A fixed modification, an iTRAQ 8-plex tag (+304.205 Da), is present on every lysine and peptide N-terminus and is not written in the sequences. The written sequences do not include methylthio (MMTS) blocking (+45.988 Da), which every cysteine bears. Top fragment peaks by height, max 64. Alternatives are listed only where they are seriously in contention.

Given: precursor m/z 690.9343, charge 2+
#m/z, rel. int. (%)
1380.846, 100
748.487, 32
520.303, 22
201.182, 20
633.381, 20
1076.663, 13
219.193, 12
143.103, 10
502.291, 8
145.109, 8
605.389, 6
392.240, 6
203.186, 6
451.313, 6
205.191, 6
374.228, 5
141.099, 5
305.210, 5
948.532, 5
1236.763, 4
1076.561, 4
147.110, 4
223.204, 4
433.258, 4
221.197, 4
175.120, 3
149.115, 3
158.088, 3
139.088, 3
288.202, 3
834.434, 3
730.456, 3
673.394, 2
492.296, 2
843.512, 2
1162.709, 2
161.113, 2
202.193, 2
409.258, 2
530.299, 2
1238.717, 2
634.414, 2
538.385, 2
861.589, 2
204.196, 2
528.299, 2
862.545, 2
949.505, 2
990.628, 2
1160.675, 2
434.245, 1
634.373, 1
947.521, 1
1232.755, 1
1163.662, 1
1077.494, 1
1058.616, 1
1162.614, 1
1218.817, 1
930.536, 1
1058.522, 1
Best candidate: SQIPLSK [95%]
Modifications: only the fixed ones; Matched intensity: 54%; Bond coverage: 5 of 6; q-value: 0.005; Organism: Homo sapiens; Neutral mass: 1379.854 Da; Residues whose order the peaks leave open: P4-L5
Assigned peaks: {"whole tag": 305.210, "b1": 392.240, "y1": 451.313, "a2": 492.296, "b2-H2O": 502.291, "b2": 520.303, "a3": 605.389, "b3": 633.381, "y4": 748.487, "b5": 843.512, "b6": 930.536, "p": 1380.846}

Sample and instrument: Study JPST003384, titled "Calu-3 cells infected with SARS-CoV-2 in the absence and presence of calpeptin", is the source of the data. The sample comes from Homo sapiens. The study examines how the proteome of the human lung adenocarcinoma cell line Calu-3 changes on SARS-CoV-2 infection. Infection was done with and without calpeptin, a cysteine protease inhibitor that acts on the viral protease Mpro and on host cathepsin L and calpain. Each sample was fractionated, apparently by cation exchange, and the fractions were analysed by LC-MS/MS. The proteins underwent trypsin digestion. What were the spectra measured on? TripleTOF 5600.